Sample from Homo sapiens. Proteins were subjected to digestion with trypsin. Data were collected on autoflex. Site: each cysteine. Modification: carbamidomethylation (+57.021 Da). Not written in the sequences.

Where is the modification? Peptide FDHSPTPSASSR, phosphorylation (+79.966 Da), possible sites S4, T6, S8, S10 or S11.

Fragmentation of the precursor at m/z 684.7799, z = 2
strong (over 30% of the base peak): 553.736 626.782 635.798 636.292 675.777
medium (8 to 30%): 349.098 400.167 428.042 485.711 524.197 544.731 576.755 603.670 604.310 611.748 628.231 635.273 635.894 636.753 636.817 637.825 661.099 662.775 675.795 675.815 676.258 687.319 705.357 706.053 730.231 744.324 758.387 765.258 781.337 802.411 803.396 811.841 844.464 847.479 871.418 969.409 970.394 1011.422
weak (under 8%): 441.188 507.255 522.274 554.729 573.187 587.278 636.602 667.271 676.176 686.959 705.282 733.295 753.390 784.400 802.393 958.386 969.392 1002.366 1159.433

y(7) at 705.357 and y(8) at 802.411 will fit S4 but will not fit T6. S4 accounts for y(6) at 604.310, y(7) at 705.357 and b(6) at 765.258, which S8 cannot do. Fits S4, not S10: y(6) at 604.310, y(7) at 705.357 and b(6) at 765.258. S4 carries the modification: FDHS[Phospho]PTPSASSR.

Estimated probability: 99%
Peak assignments:
400.167	b(3)
507.255	y(5)
544.731	y(10)-H2O++
553.736	y(10)++
587.278	y(6)-NH3
604.310	y(6)
635.798	precursor-H3PO4++
675.777	precursor-H2O++
705.357	y(7)
765.258	b(6)
784.400	y(8)-H2O
802.411	y(8)
969.409	y(9)
1002.366	b(9)-H2O